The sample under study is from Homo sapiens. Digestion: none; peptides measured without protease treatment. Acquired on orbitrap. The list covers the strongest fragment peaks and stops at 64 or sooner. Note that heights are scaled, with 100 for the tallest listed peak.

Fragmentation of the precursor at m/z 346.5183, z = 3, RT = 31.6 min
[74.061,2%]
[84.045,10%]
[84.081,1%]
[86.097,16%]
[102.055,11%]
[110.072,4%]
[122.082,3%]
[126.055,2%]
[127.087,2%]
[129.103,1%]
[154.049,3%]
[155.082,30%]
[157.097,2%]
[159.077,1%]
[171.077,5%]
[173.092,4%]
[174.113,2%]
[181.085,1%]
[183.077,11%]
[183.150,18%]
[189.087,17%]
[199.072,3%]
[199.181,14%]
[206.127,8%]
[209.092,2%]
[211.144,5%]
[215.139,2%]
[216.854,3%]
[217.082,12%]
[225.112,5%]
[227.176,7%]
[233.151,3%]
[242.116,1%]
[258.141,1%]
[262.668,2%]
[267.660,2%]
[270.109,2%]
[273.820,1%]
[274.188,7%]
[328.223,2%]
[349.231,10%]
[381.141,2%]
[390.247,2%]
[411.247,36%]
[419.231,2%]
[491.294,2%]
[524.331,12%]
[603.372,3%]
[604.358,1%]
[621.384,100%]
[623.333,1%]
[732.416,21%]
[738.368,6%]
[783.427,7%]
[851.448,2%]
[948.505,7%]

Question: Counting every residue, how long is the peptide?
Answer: A total of 9 residues.

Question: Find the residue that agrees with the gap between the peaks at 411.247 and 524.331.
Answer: The step is 113.084; leucine or isoleucine (L/I) has residue mass 113.084 and matches it.

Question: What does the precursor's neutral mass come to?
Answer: Result 1036.533 Da; calc: (m/z − 1.00728) × 3.

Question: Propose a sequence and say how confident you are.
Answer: EASEPIHVR
Est. probability: 99%
Alternative assignments: none

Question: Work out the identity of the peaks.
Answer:
ion	m/z
imm E-H2O	84.045
imm L/I	86.097
a1	102.055
imm H	110.072
internal AS	159.077
a2	173.092
b2-H2O	183.077
internal PI-CO	183.150
internal SE-CO	189.087
internal SE-H2O	199.072
y3(2+)	206.127
internal PI	211.144
internal SE	217.082
y4(2+)	262.668
b3-H2O	270.109
y2	274.188
y3	411.247
y7(2+)	419.231
y4	524.331
y5-NH3	604.358
y5	621.384
y6-H2O	732.416